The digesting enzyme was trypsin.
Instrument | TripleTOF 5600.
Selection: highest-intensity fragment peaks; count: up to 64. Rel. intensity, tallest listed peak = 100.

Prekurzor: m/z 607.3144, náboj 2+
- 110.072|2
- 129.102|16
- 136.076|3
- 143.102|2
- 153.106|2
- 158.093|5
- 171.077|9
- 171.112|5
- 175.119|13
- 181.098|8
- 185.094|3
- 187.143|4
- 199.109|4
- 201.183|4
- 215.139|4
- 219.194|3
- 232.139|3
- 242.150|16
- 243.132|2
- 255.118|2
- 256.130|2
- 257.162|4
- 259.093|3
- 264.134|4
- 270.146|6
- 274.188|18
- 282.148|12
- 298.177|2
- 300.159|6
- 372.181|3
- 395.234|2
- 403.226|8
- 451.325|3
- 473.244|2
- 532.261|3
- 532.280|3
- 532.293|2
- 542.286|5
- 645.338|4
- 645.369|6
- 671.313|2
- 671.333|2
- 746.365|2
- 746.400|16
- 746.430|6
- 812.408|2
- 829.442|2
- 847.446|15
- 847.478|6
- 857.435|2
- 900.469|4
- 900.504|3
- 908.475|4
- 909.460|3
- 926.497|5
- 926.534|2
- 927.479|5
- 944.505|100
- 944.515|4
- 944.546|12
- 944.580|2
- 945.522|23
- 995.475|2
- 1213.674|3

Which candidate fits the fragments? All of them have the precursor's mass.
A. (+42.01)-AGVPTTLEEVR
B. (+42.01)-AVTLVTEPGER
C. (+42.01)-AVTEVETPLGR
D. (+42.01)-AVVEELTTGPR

The answer is A.

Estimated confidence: confident
Ions assigned: y8 944.51; y2 274.19; a3 242.15; y6 746.40; y7 847.45; y1 175.12; b2 171.08; int. PT-H2O 181.10; y3 403.23; y5 645.37; b3 270.15; y8-NH3 927.48; y8-H2O 926.50; y1-NH3 158.09; y10-NH3++ 542.29; int. PT-CO 171.11; int. TL-CO 187.14; int. PT 199.11; y2-NH3 257.16; int. TL 215.14; y4 532.28; int. EE 259.09; int. LE 243.13; y7-H2O 829.44; int. VPT 298.18